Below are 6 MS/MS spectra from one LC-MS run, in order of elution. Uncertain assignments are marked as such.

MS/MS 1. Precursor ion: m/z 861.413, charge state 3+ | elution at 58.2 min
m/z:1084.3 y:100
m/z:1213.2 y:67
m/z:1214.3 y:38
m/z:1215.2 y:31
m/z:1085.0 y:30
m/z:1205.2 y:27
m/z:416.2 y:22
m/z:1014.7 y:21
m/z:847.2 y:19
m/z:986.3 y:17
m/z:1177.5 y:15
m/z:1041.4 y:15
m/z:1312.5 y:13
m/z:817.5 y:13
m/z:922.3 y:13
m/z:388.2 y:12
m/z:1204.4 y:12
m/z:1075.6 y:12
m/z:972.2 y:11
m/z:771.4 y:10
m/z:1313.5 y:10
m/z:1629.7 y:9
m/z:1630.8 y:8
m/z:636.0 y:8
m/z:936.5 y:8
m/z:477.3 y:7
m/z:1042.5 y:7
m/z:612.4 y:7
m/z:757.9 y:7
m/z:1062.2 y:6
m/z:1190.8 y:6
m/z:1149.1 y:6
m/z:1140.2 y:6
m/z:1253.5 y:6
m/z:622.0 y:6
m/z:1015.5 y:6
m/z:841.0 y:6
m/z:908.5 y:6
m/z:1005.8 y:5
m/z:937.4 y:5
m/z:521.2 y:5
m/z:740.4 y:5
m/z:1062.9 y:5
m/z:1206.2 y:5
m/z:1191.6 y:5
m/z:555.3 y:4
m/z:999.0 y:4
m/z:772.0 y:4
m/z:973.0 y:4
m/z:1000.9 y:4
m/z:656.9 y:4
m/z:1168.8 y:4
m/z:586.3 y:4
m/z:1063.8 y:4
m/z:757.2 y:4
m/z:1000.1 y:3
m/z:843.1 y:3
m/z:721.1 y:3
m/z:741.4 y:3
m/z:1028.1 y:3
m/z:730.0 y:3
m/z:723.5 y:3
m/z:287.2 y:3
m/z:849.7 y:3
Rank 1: [+229.1629]-GEP[+15.9949]GPGGRP[+15.9949]GFP[+15.9949]GTP[+15.9949]GMQGPPGER
Assignment confidence: tentative
Runners-up: [+229.1629]-GEP[+15.9949]GPGGRP[+15.9949]GFP[+15.9949]GTPGM[+15.9949]QGPPGER (speculative)
The fragments leave the site open.
Interpreted peaks under the best match:
m/z:1084.3 y:100 ion:y22^2
m/z:1213.2 y:67 ion:none
m/z:1214.3 y:38 ion:none
m/z:1215.2 y:31 ion:none
m/z:1085.0 y:30 ion:none
m/z:1205.2 y:27 ion:none
m/z:416.2 y:22 ion:b2
m/z:1014.7 y:21 ion:b19^2
m/z:847.2 y:19 ion:none
m/z:986.3 y:17 ion:b18^2
m/z:1177.5 y:15 ion:none
m/z:1041.4 y:15 ion:y10
m/z:1312.5 y:13 ion:y13
m/z:817.5 y:13 ion:none
m/z:922.3 y:13 ion:y18^2 or b17^2
m/z:388.2 y:12 ion:a2
m/z:1204.4 y:12 ion:b23^2
m/z:1075.6 y:12 ion:none
m/z:972.2 y:11 ion:none
m/z:771.4 y:10 ion:b14^2
m/z:1313.5 y:10 ion:y13 13C
m/z:1629.7 y:9 ion:y16
m/z:1630.8 y:8 ion:y16 13C
m/z:636.0 y:8 ion:b11^2
m/z:936.5 y:8 ion:b8-17
m/z:477.3 y:7 ion:b8^2
m/z:1042.5 y:7 ion:y10 13C
m/z:612.4 y:7 ion:y6
m/z:757.9 y:7 ion:none
m/z:1062.2 y:6 ion:none
m/z:1190.8 y:6 ion:none
m/z:1149.1 y:6 ion:none
m/z:1140.2 y:6 ion:none
m/z:1253.5 y:6 ion:b11-17
m/z:622.0 y:6 ion:none
m/z:1015.5 y:6 ion:none
m/z:841.0 y:6 ion:none
m/z:908.5 y:6 ion:none
m/z:1005.8 y:5 ion:none
m/z:937.4 y:5 ion:b8-17 13C
m/z:521.2 y:5 ion:y10^2
m/z:740.4 y:5 ion:none
m/z:1062.9 y:5 ion:b20^2
m/z:1206.2 y:5 ion:none
m/z:1191.6 y:5 ion:none
m/z:555.3 y:4 ion:y5
m/z:999.0 y:4 ion:y20^2
m/z:772.0 y:4 ion:none
m/z:973.0 y:4 ion:none
m/z:1000.9 y:4 ion:none
m/z:656.9 y:4 ion:y13^2
m/z:1168.8 y:4 ion:none
m/z:586.3 y:4 ion:b4
m/z:1063.8 y:4 ion:none
m/z:757.2 y:4 ion:none
m/z:1000.1 y:3 ion:none
m/z:843.1 y:3 ion:none
m/z:721.1 y:3 ion:none
m/z:741.4 y:3 ion:none
m/z:1028.1 y:3 ion:none
m/z:730.0 y:3 ion:none
m/z:723.5 y:3 ion:none
m/z:287.2 y:3 ion:b1
m/z:849.7 y:3 ion:none

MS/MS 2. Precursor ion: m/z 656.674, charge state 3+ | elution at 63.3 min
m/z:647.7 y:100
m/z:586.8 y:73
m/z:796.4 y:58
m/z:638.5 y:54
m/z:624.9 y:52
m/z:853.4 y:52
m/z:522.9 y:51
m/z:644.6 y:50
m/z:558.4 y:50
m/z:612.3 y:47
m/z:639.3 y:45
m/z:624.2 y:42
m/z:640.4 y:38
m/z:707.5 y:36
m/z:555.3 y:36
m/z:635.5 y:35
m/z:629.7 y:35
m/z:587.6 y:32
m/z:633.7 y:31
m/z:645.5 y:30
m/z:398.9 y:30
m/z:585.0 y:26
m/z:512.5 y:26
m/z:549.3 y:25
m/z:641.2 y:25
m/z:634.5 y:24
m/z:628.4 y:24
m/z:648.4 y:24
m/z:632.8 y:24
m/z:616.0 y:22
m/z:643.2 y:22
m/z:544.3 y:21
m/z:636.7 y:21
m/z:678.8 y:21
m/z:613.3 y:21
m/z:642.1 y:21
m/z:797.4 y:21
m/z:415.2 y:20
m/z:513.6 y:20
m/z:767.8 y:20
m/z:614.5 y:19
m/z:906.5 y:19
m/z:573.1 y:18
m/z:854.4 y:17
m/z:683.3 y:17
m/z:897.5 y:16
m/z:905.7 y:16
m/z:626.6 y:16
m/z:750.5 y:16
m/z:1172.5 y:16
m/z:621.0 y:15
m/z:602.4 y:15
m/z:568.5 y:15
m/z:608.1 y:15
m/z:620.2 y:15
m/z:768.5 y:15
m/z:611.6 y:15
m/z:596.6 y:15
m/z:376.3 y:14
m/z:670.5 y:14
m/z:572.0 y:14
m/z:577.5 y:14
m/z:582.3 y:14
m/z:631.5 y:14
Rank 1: [+229.1629]-RGSP[+15.9949]GEAGSAGP[+15.9949]AGPP[+15.9949]GLR
Assignment confidence: fair
Interpreted peaks:
m/z:647.7 y:100 ion:none
m/z:586.8 y:73 ion:b11^2
m/z:796.4 y:58 ion:y8
m/z:638.5 y:54 ion:none
m/z:624.9 y:52 ion:none
m/z:853.4 y:52 ion:y9
m/z:522.9 y:51 ion:b9^2
m/z:644.6 y:50 ion:none
m/z:558.4 y:50 ion:b10^2
m/z:612.3 y:47 ion:y6
m/z:639.3 y:45 ion:none
m/z:624.2 y:42 ion:none
m/z:640.4 y:38 ion:none
m/z:707.5 y:36 ion:b14^2
m/z:555.3 y:36 ion:y5
m/z:635.5 y:35 ion:none
m/z:629.7 y:35 ion:none
m/z:587.6 y:32 ion:none
m/z:633.7 y:31 ion:none
m/z:645.5 y:30 ion:none
m/z:398.9 y:30 ion:y8^2
m/z:585.0 y:26 ion:none
m/z:512.5 y:26 ion:none
m/z:549.3 y:25 ion:none
m/z:641.2 y:25 ion:none
m/z:634.5 y:24 ion:none
m/z:628.4 y:24 ion:none
m/z:648.4 y:24 ion:none
m/z:632.8 y:24 ion:none
m/z:616.0 y:22 ion:none
m/z:643.2 y:22 ion:b4 or b12^2
m/z:544.3 y:21 ion:none
m/z:636.7 y:21 ion:none
m/z:678.8 y:21 ion:b13^2
m/z:613.3 y:21 ion:y6 13C
m/z:642.1 y:21 ion:none
m/z:797.4 y:21 ion:y8 13C
m/z:415.2 y:20 ion:a2 or b6^2
m/z:513.6 y:20 ion:none
m/z:767.8 y:20 ion:none
m/z:614.5 y:19 ion:none
m/z:906.5 y:19 ion:none
m/z:573.1 y:18 ion:none
m/z:854.4 y:17 ion:y9 13C
m/z:683.3 y:17 ion:y7 or b5-17
m/z:897.5 y:16 ion:b18^2
m/z:905.7 y:16 ion:none
m/z:626.6 y:16 ion:none
m/z:750.5 y:16 ion:none
m/z:1172.5 y:16 ion:b11
m/z:621.0 y:15 ion:none
m/z:602.4 y:15 ion:none
m/z:568.5 y:15 ion:none
m/z:608.1 y:15 ion:none
m/z:620.2 y:15 ion:none
m/z:768.5 y:15 ion:none
m/z:611.6 y:15 ion:none
m/z:596.6 y:15 ion:none
m/z:376.3 y:14 ion:none
m/z:670.5 y:14 ion:none
m/z:572.0 y:14 ion:none
m/z:577.5 y:14 ion:none
m/z:582.3 y:14 ion:none
m/z:631.5 y:14 ion:none

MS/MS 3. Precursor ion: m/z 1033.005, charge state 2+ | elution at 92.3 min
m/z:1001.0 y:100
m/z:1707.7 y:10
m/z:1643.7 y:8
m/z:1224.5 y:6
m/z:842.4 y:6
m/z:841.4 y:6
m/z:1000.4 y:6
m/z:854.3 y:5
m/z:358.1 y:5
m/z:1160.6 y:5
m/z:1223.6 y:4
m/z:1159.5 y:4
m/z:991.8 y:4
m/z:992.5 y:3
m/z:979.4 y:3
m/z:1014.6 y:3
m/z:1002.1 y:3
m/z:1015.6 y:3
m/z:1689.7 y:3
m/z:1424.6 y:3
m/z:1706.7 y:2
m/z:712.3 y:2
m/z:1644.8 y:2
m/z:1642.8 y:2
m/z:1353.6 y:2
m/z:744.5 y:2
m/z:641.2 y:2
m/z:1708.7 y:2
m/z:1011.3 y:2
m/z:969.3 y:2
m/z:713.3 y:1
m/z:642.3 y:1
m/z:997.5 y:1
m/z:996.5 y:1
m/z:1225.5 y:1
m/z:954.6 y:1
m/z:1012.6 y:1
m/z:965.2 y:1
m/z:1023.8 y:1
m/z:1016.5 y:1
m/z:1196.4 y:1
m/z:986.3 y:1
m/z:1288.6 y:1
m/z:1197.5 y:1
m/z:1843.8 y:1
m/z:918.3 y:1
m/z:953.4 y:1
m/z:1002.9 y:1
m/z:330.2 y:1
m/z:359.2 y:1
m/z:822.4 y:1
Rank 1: [+229.1629]-QPWAEPEEM[+15.9949]SEEK[+229.1629] via the M+1 peak
Assignment confidence: fair
Interpreted peaks:
m/z:1001.0 y:100 ion:none
m/z:1707.7 y:10 ion:none
m/z:1643.7 y:8 ion:none
m/z:1224.5 y:6 ion:none
m/z:842.4 y:6 ion:none
m/z:841.4 y:6 ion:b5
m/z:1000.4 y:6 ion:none
m/z:854.3 y:5 ion:y12^2
m/z:358.1 y:5 ion:b1
m/z:1160.6 y:5 ion:none
m/z:1223.6 y:4 ion:y8
m/z:1159.5 y:4 ion:none
m/z:991.8 y:4 ion:none
m/z:992.5 y:3 ion:none
m/z:979.4 y:3 ion:y6-18
m/z:1014.6 y:3 ion:none
m/z:1002.1 y:3 ion:none
m/z:1015.6 y:3 ion:none
m/z:1689.7 y:3 ion:y12-17
m/z:1424.6 y:3 ion:none
m/z:1706.7 y:2 ion:y12
m/z:712.3 y:2 ion:b4
m/z:1644.8 y:2 ion:none
m/z:1642.8 y:2 ion:none
m/z:1353.6 y:2 ion:none
m/z:744.5 y:2 ion:none
m/z:641.2 y:2 ion:none
m/z:1708.7 y:2 ion:none
m/z:1011.3 y:2 ion:none
m/z:969.3 y:2 ion:none
m/z:713.3 y:1 ion:none
m/z:642.3 y:1 ion:none
m/z:997.5 y:1 ion:none
m/z:996.5 y:1 ion:none
m/z:1225.5 y:1 ion:none
m/z:954.6 y:1 ion:none
m/z:1012.6 y:1 ion:none
m/z:965.2 y:1 ion:none
m/z:1023.8 y:1 ion:none
m/z:1016.5 y:1 ion:none
m/z:1196.4 y:1 ion:none
m/z:986.3 y:1 ion:none
m/z:1288.6 y:1 ion:none
m/z:1197.5 y:1 ion:none
m/z:1843.8 y:1 ion:none
m/z:918.3 y:1 ion:none
m/z:953.4 y:1 ion:none
m/z:1002.9 y:1 ion:none
m/z:330.2 y:1 ion:a1
m/z:359.2 y:1 ion:none
m/z:822.4 y:1 ion:none

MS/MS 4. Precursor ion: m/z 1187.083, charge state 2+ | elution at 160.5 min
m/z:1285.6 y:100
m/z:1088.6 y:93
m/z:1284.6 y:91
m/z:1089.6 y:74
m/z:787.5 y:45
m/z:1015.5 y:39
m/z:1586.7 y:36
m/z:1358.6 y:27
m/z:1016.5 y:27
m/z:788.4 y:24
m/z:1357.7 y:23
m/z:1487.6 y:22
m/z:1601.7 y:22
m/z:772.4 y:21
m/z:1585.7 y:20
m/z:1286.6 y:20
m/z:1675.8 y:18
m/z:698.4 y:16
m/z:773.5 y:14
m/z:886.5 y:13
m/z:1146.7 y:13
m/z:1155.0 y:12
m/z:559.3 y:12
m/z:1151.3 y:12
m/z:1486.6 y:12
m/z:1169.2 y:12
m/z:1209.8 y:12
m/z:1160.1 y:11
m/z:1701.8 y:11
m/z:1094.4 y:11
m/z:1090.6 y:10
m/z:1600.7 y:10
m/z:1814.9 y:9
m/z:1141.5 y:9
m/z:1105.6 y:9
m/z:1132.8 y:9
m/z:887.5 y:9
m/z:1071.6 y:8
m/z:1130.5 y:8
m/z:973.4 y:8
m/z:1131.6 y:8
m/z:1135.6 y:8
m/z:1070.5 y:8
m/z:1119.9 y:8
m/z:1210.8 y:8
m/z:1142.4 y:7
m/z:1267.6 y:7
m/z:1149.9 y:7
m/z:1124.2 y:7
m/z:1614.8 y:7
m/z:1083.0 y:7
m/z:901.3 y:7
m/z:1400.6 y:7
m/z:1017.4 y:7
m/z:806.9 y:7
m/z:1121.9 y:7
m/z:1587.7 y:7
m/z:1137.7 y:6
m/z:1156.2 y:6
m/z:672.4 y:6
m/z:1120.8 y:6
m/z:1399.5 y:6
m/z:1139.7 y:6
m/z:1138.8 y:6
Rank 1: [+229.1629]-SIELDVSDGPDNEPILC[+57.0215]NR via the M+1 peak
Assignment confidence: good
Runners-up: [+229.1629]-SIELDVSDGPDN[+0.9840]EPILC[+57.0215]NR (speculative)
Either deamidation, or the instrument picked a heavier isotope.
Share of listed intensity explained: 50%
Backbone bonds with an ion: 9 of 18
Protein: Inactive phospholipase C-like protein 1 (Plcl1, Q3USB7)
Location: 442-460
Stretches of unproven order: S1-E3, S7-D8, G9-P10, P14-R19
Interpreted peaks under the best match:
m/z:1285.6 y:100 ion:none
m/z:1088.6 y:93 ion:b8
m/z:1284.6 y:91 ion:y11
m/z:1089.6 y:74 ion:b8 13C
m/z:787.5 y:45 ion:b5
m/z:1015.5 y:39 ion:y8
m/z:1586.7 y:36 ion:none
m/z:1358.6 y:27 ion:none
m/z:1016.5 y:27 ion:y8 13C
m/z:788.4 y:24 ion:b5 13C
m/z:1357.7 y:23 ion:b11
m/z:1487.6 y:22 ion:none
m/z:1601.7 y:22 ion:none
m/z:772.4 y:21 ion:y6
m/z:1585.7 y:20 ion:y14
m/z:1286.6 y:20 ion:none
m/z:1675.8 y:18 ion:none
m/z:698.4 y:16 ion:none
m/z:773.5 y:14 ion:none
m/z:886.5 y:13 ion:b6
m/z:1146.7 y:13 ion:none
m/z:1155.0 y:12 ion:none
m/z:559.3 y:12 ion:b3
m/z:1151.3 y:12 ion:none
m/z:1486.6 y:12 ion:y13
m/z:1169.2 y:12 ion:none
m/z:1209.8 y:12 ion:none
m/z:1160.1 y:11 ion:none
m/z:1701.8 y:11 ion:none
m/z:1094.4 y:11 ion:none
m/z:1090.6 y:10 ion:none
m/z:1600.7 y:10 ion:b13
m/z:1814.9 y:9 ion:none
m/z:1141.5 y:9 ion:none
m/z:1105.6 y:9 ion:none
m/z:1132.8 y:9 ion:none
m/z:887.5 y:9 ion:b6 13C
m/z:1071.6 y:8 ion:b8-17
m/z:1130.5 y:8 ion:y9
m/z:973.4 y:8 ion:none
m/z:1131.6 y:8 ion:none
m/z:1135.6 y:8 ion:none
m/z:1070.5 y:8 ion:b8-18
m/z:1119.9 y:8 ion:none
m/z:1210.8 y:8 ion:none
m/z:1142.4 y:7 ion:none
m/z:1267.6 y:7 ion:y11-17
m/z:1149.9 y:7 ion:none
m/z:1124.2 y:7 ion:none
m/z:1614.8 y:7 ion:none
m/z:1083.0 y:7 ion:none
m/z:901.3 y:7 ion:y7
m/z:1400.6 y:7 ion:none
m/z:1017.4 y:7 ion:none
m/z:806.9 y:7 ion:none
m/z:1121.9 y:7 ion:none
m/z:1587.7 y:7 ion:none
m/z:1137.7 y:6 ion:none
m/z:1156.2 y:6 ion:none
m/z:672.4 y:6 ion:b4
m/z:1120.8 y:6 ion:none
m/z:1399.5 y:6 ion:none
m/z:1139.7 y:6 ion:none
m/z:1138.8 y:6 ion:none

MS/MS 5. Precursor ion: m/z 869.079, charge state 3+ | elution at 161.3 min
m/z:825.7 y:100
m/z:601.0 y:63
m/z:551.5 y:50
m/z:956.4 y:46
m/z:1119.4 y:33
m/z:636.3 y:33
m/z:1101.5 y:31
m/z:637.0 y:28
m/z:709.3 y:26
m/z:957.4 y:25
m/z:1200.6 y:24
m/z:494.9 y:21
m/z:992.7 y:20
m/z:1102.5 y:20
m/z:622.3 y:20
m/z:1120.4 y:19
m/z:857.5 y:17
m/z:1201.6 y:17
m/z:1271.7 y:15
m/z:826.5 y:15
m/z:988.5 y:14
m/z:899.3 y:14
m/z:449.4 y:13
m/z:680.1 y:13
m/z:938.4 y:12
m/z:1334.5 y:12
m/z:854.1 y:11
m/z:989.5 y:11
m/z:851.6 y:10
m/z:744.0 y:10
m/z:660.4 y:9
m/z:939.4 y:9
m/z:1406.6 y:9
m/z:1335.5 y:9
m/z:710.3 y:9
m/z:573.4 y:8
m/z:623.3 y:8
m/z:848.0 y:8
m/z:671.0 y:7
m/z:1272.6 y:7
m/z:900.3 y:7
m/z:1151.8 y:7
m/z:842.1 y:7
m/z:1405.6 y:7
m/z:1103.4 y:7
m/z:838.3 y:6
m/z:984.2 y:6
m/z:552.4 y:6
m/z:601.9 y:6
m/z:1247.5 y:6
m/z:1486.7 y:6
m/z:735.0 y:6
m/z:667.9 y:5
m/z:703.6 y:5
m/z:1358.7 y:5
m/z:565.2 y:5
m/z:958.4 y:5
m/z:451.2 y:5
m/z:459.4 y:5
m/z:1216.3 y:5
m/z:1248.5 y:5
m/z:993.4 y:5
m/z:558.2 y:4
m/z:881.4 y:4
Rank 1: [+229.1629]-LTESPC[+57.0215]ALVASQYGW[+3.9949]SGNM[+15.9949]ER
Assignment confidence: good
Share of listed intensity explained: 82%
Backbone bonds with an ion: 14 of 20
Protein: Endoplasmin (Hsp90b1, P08113)
Location: 640-660
Stretches of unproven order: L1-E3, P5-A7, M19-R21
Interpreted peaks:
m/z:825.7 y:100 ion:b13^2
m/z:601.0 y:63 ion:b9^2
m/z:551.5 y:50 ion:b8^2
m/z:956.4 y:46 ion:y8
m/z:1119.4 y:33 ion:y9
m/z:636.3 y:33 ion:b10^2
m/z:1101.5 y:31 ion:b8
m/z:637.0 y:28 ion:none
m/z:709.3 y:26 ion:y6
m/z:957.4 y:25 ion:y8 13C
m/z:1200.6 y:24 ion:b9
m/z:494.9 y:21 ion:b7^2
m/z:992.7 y:20 ion:b16^2
m/z:1102.5 y:20 ion:b8 13C
m/z:622.3 y:20 ion:y5
m/z:1120.4 y:19 ion:y9 13C
m/z:857.5 y:17 ion:none
m/z:1201.6 y:17 ion:b9 13C
m/z:1271.7 y:15 ion:b10
m/z:826.5 y:15 ion:none
m/z:988.5 y:14 ion:b7
m/z:899.3 y:14 ion:y7
m/z:449.4 y:13 ion:none
m/z:680.1 y:13 ion:b11^2
m/z:938.4 y:12 ion:y8-18
m/z:1334.5 y:12 ion:y11
m/z:854.1 y:11 ion:b14^2
m/z:989.5 y:11 ion:b7 13C
m/z:851.6 y:10 ion:none
m/z:744.0 y:10 ion:b12^2 or y13-18^2
m/z:660.4 y:9 ion:b4
m/z:939.4 y:9 ion:y8-18 13C
m/z:1406.6 y:9 ion:none
m/z:1335.5 y:9 ion:y11 13C
m/z:710.3 y:9 ion:y6 13C
m/z:573.4 y:8 ion:b3
m/z:623.3 y:8 ion:y5 13C
m/z:848.0 y:8 ion:none
m/z:671.0 y:7 ion:b11-18^2
m/z:1272.6 y:7 ion:b10 13C
m/z:900.3 y:7 ion:y7 13C
m/z:1151.8 y:7 ion:none
m/z:842.1 y:7 ion:none
m/z:1405.6 y:7 ion:y12
m/z:1103.4 y:7 ion:none
m/z:838.3 y:6 ion:none
m/z:984.2 y:6 ion:none
m/z:552.4 y:6 ion:none
m/z:601.9 y:6 ion:none
m/z:1247.5 y:6 ion:y10
m/z:1486.7 y:6 ion:b12
m/z:735.0 y:6 ion:b12-18^2
m/z:667.9 y:5 ion:y11^2
m/z:703.6 y:5 ion:y12^2
m/z:1358.7 y:5 ion:b11
m/z:565.2 y:5 ion:y4
m/z:958.4 y:5 ion:none
m/z:451.2 y:5 ion:y3
m/z:459.4 y:5 ion:none
m/z:1216.3 y:5 ion:none
m/z:1248.5 y:5 ion:y10 13C
m/z:993.4 y:5 ion:none
m/z:558.2 y:4 ion:none
m/z:881.4 y:4 ion:y7-18

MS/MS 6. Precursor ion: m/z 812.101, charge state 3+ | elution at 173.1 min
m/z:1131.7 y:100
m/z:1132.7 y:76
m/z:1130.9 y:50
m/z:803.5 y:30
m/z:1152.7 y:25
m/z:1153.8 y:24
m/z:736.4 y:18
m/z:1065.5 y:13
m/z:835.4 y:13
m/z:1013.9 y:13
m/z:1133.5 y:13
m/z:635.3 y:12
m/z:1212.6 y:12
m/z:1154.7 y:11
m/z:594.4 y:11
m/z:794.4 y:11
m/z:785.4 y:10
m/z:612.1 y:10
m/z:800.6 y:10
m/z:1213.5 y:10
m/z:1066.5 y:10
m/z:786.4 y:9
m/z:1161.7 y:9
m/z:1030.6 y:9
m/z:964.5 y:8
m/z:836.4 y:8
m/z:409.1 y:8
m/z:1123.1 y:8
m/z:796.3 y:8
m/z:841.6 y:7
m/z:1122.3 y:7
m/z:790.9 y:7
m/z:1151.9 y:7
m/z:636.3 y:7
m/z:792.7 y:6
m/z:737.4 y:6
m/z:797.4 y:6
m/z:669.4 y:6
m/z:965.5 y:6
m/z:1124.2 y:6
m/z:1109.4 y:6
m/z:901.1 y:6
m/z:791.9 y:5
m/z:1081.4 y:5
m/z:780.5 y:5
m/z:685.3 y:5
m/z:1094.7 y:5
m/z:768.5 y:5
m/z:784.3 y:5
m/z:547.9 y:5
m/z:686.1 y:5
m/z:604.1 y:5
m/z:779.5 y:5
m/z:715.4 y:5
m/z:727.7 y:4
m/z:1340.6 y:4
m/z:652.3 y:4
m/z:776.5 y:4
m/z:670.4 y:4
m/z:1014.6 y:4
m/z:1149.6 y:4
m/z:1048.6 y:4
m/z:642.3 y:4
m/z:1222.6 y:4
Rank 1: [+229.1629]-RVP[+15.9949]APTNLQFTEVTPESFR
Assignment confidence: tentative
Runners-up: [+229.1629]-RVPAP[+15.9949]TNLQFTEVTPESFR (speculative)
The fragments leave the site open.
Interpreted peaks under the best match:
m/z:1131.7 y:100 ion:none
m/z:1132.7 y:76 ion:none
m/z:1130.9 y:50 ion:b18^2
m/z:803.5 y:30 ion:none
m/z:1152.7 y:25 ion:none
m/z:1153.8 y:24 ion:none
m/z:736.4 y:18 ion:y6
m/z:1065.5 y:13 ion:y9
m/z:835.4 y:13 ion:y7
m/z:1013.9 y:13 ion:b16^2
m/z:1133.5 y:13 ion:none
m/z:635.3 y:12 ion:y5
m/z:1212.6 y:12 ion:y10
m/z:1154.7 y:11 ion:none
m/z:594.4 y:11 ion:none
m/z:794.4 y:11 ion:none
m/z:785.4 y:10 ion:none
m/z:612.1 y:10 ion:b9^2
m/z:800.6 y:10 ion:b12^2
m/z:1213.5 y:10 ion:y10 13C
m/z:1066.5 y:10 ion:y9 13C
m/z:786.4 y:9 ion:none
m/z:1161.7 y:9 ion:none
m/z:1030.6 y:9 ion:none
m/z:964.5 y:8 ion:y8 or b7-17
m/z:836.4 y:8 ion:y7 13C
m/z:409.1 y:8 ion:y3
m/z:1123.1 y:8 ion:none
m/z:796.3 y:8 ion:none
m/z:841.6 y:7 ion:none
m/z:1122.3 y:7 ion:none
m/z:790.9 y:7 ion:none
m/z:1151.9 y:7 ion:none
m/z:636.3 y:7 ion:y5 13C
m/z:792.7 y:6 ion:none
m/z:737.4 y:6 ion:y6 13C
m/z:797.4 y:6 ion:none
m/z:669.4 y:6 ion:b4
m/z:965.5 y:6 ion:none
m/z:1124.2 y:6 ion:none
m/z:1109.4 y:6 ion:none
m/z:901.1 y:6 ion:none
m/z:791.9 y:5 ion:none
m/z:1081.4 y:5 ion:none
m/z:780.5 y:5 ion:none
m/z:685.3 y:5 ion:b10^2
m/z:1094.7 y:5 ion:b8
m/z:768.5 y:5 ion:none
m/z:784.3 y:5 ion:y13^2
m/z:547.9 y:5 ion:b8^2
m/z:686.1 y:5 ion:none
m/z:604.1 y:5 ion:none
m/z:779.5 y:5 ion:none
m/z:715.4 y:5 ion:none
m/z:727.7 y:4 ion:none
m/z:1340.6 y:4 ion:y11
m/z:652.3 y:4 ion:none
m/z:776.5 y:4 ion:none
m/z:670.4 y:4 ion:none
m/z:1014.6 y:4 ion:none
m/z:1149.6 y:4 ion:none
m/z:1048.6 y:4 ion:none
m/z:642.3 y:4 ion:none
m/z:1222.6 y:4 ion:b9

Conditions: Material from Mus musculus was analysed. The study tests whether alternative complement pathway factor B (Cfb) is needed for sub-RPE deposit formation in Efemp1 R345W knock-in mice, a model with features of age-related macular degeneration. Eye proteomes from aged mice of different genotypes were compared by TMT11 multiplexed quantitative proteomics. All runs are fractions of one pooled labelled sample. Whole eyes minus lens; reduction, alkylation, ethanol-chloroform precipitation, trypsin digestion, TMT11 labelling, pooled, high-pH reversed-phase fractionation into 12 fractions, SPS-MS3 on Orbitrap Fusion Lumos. Digestion: trypsin. For these measurements the instrument was Orbitrap Fusion Lumos and fragmentation was done by CID. Expect fragment mass errors of up to 0.5 m/z.